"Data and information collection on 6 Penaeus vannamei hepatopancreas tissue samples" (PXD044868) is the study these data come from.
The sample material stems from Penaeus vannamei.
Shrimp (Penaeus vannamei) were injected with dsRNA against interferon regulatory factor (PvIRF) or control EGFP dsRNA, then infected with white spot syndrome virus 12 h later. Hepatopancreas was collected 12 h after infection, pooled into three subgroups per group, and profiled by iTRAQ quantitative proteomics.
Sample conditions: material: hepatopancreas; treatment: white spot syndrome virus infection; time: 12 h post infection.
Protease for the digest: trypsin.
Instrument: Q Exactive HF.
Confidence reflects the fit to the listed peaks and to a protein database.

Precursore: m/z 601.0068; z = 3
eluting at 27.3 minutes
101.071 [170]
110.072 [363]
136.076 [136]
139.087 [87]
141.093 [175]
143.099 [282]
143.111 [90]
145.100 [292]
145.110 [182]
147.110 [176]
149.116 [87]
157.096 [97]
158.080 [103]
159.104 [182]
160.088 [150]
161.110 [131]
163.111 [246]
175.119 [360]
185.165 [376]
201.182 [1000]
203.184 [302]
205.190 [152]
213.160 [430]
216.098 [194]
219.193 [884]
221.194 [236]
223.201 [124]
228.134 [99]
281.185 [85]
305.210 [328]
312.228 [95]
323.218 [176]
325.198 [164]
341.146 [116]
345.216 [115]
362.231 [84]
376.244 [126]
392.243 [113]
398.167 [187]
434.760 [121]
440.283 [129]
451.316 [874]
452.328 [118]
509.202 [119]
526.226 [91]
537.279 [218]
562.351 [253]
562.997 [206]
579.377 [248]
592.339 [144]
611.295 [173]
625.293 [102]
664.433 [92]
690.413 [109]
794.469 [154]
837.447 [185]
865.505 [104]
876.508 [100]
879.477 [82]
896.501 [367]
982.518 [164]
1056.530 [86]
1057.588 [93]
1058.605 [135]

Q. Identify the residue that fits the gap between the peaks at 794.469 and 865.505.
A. With a residue mass of 71.037, alanine (A) matches the gap of 71.036.

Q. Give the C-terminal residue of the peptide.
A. Lysine [K].

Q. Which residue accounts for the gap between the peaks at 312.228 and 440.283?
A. They sit 128.055 apart, and that matches glutamine (Q) (residue mass 128.059).

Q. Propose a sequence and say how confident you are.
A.
1) IVVQGPQDVASQQK[iTRAQ8plex] (confident, 99%)

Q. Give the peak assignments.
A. 101.07 Imm-Q; 185.17 a2; 213.16 b2; 312.23 b3; 341.15 internal-PQD; 398.17 internal-GPQD; 440.28 b4; 451.32 y1; 562.35 y2-NH3; 579.38 y2; 690.41 y3-NH3; 794.47 y4; 837.45 b8; 865.51 y5

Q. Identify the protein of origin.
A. Talin-1 (C7M84_017128, A0A423SL60), residues 888 to 901.